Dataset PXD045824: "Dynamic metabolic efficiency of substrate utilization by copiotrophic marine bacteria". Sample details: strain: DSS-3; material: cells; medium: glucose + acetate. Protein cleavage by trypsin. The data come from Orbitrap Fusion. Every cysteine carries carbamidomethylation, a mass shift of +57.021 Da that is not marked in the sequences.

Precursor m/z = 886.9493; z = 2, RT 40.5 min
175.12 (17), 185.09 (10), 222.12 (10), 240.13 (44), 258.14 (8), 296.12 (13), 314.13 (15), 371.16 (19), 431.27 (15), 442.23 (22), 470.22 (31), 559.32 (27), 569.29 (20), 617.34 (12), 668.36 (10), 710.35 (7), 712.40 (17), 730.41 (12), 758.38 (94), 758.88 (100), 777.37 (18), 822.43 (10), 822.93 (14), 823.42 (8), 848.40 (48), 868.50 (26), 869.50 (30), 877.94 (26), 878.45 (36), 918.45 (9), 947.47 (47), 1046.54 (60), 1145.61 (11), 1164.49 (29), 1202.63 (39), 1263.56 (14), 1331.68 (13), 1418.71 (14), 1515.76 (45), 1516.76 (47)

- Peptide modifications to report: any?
  No modification to report.

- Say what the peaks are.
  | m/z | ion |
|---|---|
| 758.88 | y15 2+ M+1 |
| 758.38 | y15 2+ |
| 1046.54 | y10 |
| 848.40 | y8 |
| 947.47 | y9 |
| 1516.76 | y15 M+1 |
| 1515.76 | y15 |
| 240.13 | b2-H2O |
| 1202.63 | y12 |
| 878.45 | parent-H2O 2+ M+1 |
| 470.22 | internal PSEGV |
| 877.94 | parent-H2O 2+ |
| 442.23 | b4 |
| 569.29 | internal PSEGVV |
| 371.16 | internal PSEG |
| 777.37 | y7 |
| 431.27 | y4 |
| 314.13 | internal PSE |
| 1418.71 | y14 |
| 822.93 | y16 2+ M+1 |
| 296.12 | internal PSE-H2O |
| 1331.68 | y13 |
| 617.34 | y6 |
| 1145.61 | y11 |
| 185.09 | internal PS |
| 822.43 | y16 2+ |
| 258.14 | b2 |

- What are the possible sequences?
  {"EKPSEGVVVACGEGARK": "confident"}

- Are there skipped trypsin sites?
  After R16; 1 in total.

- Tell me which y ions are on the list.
  y4, y6, y7, y8, y9, y10, y11, y12, y13, y14, y15 and y16.